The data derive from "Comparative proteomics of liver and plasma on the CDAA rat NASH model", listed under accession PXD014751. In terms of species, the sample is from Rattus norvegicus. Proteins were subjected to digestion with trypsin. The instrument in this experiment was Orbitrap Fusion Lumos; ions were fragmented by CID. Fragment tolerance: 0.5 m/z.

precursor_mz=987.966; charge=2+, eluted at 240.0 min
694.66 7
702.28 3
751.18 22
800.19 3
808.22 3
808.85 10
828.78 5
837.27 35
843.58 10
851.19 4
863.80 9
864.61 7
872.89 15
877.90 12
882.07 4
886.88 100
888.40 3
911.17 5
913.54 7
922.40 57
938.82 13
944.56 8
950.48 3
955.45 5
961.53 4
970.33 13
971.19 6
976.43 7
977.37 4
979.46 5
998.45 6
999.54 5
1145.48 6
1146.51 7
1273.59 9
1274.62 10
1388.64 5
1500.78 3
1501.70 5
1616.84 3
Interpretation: (+229.16)-IYDDDFFQNLDGVAN 90%
Modifications: a TMT 6/10/11-plex tag on the N-terminus
Intensity explained: 10%
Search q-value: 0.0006
Protein's organism: Rattus norvegicus
Observed mass: 1973.917 Da
Peptide ends: one end was not made by the enzyme
Peaks accounted for: y7 702.28, b5 851.19, a6 970.33, b6 998.45, b7 1145.48, b8 1273.59, b10 1500.78